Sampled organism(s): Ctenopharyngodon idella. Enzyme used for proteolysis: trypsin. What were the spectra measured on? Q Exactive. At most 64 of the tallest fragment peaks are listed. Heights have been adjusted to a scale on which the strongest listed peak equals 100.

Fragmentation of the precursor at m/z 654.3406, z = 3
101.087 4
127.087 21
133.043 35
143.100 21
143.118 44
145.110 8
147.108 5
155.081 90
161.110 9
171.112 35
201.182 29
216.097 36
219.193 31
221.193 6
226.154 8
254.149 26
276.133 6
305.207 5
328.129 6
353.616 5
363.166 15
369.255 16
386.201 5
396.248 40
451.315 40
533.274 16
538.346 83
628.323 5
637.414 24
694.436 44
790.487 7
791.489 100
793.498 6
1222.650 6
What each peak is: 451.315 y1; 538.346 y2; 637.414 y3; 694.436 y4; 791.489 y5; 396.248 y5²⁺; 171.112 b2; 386.201 b4; 533.274 b5; 143.118 a2; 127.087 internal PG-CO; 155.081 internal PG; 216.097 internal SQ; 254.149 internal VPG; 276.133 internal QF; 363.166 internal SQF; 133.043 immonium C(cam)
Peptide call: AVSQFFSGSC[Carbamidomethyl]VPGVSK[iTRAQ8plex]
Match probability: 99%
Modified residues: carbamidomethylation on C10 and an iTRAQ 8-plex tag on K16 | Intensity explained: 79% | Bond coverage: 8 of 15 | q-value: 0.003 | Residues the ladder does not order: A1-V2, S3-Q4, F6-V11